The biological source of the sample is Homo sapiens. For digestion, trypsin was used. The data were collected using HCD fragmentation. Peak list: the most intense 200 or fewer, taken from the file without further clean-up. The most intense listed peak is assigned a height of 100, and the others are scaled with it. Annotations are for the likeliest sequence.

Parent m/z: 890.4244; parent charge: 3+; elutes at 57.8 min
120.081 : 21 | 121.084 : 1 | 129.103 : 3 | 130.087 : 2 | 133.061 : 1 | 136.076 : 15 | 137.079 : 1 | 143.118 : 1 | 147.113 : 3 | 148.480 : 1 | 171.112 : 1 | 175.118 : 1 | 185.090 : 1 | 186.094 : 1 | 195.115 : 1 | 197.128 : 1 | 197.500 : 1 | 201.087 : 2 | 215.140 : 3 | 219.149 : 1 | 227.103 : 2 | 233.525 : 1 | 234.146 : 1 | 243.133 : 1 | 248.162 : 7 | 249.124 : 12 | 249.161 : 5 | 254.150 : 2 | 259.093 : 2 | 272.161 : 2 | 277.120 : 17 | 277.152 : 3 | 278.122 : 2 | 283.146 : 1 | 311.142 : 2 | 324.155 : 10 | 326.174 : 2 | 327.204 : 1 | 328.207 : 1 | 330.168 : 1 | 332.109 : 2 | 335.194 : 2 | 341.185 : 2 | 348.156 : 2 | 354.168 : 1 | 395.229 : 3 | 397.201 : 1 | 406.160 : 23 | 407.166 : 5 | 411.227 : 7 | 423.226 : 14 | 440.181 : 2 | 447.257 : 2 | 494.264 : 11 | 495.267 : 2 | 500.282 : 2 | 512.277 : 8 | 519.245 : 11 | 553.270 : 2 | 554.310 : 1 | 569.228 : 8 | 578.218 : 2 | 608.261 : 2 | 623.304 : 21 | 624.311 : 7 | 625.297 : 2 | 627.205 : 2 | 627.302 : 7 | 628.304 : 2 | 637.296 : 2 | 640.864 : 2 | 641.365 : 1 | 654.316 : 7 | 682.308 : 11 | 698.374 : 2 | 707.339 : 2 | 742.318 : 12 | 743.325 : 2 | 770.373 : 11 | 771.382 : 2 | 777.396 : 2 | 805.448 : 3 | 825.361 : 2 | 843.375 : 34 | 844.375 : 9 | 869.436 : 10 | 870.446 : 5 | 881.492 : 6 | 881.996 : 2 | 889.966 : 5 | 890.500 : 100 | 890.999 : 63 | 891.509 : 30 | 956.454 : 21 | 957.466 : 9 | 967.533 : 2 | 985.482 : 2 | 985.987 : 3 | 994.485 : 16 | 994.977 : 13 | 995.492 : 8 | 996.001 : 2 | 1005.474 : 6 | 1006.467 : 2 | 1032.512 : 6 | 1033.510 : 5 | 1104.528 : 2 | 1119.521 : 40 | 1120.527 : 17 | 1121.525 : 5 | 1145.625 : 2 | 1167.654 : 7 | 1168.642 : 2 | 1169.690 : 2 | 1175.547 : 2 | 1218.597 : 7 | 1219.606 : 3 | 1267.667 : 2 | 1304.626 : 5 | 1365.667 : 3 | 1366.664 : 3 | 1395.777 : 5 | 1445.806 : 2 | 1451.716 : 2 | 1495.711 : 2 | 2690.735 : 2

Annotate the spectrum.
y1 = 147.113, y2 = 248.162, y3 = 411.227, y4 = 512.277, y5 = 627.302, y6 = 742.318, y7 = 843.375, y8 = 956.454, y9 = 1119.521, y10 = 1218.597, y11 = 1365.667, y17++ = 994.485, b2 = 277.120, b3 = 406.160, b4 = 519.245, b5 = 682.308, b8 = 1005.474, b9 = 1104.528, b10 = 1175.547, b11 = 1304.626, y1-H2O = 129.103, y1-NH3 = 130.087, y4-H2O = 494.264, y7-H2O = 825.361, y17-H2O++ = 985.482, a2 = 249.124, a5 = 654.316, internal-VA-CO = 143.118, internal-VA = 171.112, internal-PP = 195.115, internal-IT-H2O = 197.128, internal-AE = 201.087, internal-IT = 215.140, internal-PE = 227.103, internal-EI = 243.133, internal-EE = 259.093, internal-PPE = 324.155, internal-PEV = 326.174, internal-ITD = 330.168, internal-TDD = 332.109, internal-AEF = 348.156, internal-PPEV = 423.226, internal-PPEVAE = 623.304, imm F = 120.081, imm Y = 136.076, imm F 13C = 121.084, imm Y 13C = 137.079, b2 13C = 278.122, b3 13C = 407.166, y4-H2O 13C = 495.267, internal-PPEVAE 13C = 624.311, y5 13C = 628.304, y6 13C = 743.325, y7 13C = 844.375, y8 13C = 957.466, y17-H2O++ 13C = 985.987, y9 13C = 1120.527, y9 13C2 = 1121.525, y10 13C = 1219.606, y11 13C = 1366.664

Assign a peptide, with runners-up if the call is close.
* FEEIYPPEVAEFVYITDDTYTK: confident

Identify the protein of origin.
Cyclin-A2 (CCNA2, P20248), residues 267 to 288.

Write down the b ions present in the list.
b2, b3, b4, b5, b8, b9, b10 and b11.

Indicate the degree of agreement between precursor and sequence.
The m/z should be 890.4230 in theory, so the error is +1.5 ppm.